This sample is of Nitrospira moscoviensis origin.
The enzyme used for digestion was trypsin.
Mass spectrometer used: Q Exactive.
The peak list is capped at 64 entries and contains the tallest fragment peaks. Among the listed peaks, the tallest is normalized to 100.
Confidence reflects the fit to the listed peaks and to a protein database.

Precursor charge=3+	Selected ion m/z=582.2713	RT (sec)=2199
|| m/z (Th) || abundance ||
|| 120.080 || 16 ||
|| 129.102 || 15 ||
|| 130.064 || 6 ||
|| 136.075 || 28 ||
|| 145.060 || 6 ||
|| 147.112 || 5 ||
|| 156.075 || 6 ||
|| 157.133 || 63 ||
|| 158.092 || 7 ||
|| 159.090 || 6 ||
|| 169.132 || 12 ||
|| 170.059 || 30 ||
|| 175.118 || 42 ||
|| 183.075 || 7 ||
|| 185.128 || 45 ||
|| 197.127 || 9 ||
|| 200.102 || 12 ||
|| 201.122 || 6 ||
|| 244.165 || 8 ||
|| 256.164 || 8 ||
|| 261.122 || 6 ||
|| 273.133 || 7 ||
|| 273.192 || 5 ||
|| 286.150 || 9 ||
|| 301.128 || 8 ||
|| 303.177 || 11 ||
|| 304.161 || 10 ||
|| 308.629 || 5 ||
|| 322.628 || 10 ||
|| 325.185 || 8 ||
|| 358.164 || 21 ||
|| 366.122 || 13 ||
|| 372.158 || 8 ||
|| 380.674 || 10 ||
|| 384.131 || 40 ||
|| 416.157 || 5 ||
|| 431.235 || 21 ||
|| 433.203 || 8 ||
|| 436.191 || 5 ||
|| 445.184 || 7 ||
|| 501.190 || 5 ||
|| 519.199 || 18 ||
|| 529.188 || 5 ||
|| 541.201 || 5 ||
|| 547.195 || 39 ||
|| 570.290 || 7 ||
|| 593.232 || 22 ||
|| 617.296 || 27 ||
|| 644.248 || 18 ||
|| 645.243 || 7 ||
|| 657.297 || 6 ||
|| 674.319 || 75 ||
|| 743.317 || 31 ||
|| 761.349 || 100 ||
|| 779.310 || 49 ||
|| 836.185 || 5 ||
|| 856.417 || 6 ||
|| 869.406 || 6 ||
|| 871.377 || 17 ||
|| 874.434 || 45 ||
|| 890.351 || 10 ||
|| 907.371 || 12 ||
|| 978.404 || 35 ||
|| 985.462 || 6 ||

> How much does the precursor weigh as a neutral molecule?
The expression (m/z − 1.00728) × 3 evaluates to 1743.792 Da.

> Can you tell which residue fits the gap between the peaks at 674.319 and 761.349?
It works out to 87.030, which fits serine (S) (residue mass 87.032).

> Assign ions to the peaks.
- y1, 175.12
- y2, 303.18
- y3, 431.24
- y5, 617.30
- y6, 674.32
- y7, 761.35
- y8, 874.43
- b3, 384.13
- b4, 547.20
- b5, 644.25
- b5++, 322.63
- b6, 743.32
- b6++, 372.16
- b7, 871.38
- b7++, 436.19
- y1-NH3, 158.09
- y2-NH3, 286.15
- y6-NH3, 657.30
- y8-H2O, 856.42
- y9-NH3, 985.46
- b3-H2O, 366.12
- b4-H2O, 529.19
- a4, 519.20
- SG internal, 145.06
- PV-CO internal, 169.13
- PV internal, 197.13
- LS internal, 201.12
- YP internal, 261.12
- HY-CO internal, 273.13
- HY internal, 301.13
- PVQ internal, 325.19
- DHY internal, 416.16
- Imm-Y, 136.08

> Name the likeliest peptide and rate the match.
MDHYPVQLSGGEQQR
Conf.: confident

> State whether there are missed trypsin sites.
Zero missed sites.

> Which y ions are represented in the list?
y1, y2, y3, y5, y6, y7 and y8.

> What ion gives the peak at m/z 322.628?
You are looking at b5++ at m/z 322.628, which corresponds to the first 5 residues (MDHYP), charge 2+.

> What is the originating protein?
Putative transporter subunit: ATP-binding component of ABC superfamily (ybbA, A0A0K2G6Z6), residues 133 to 147.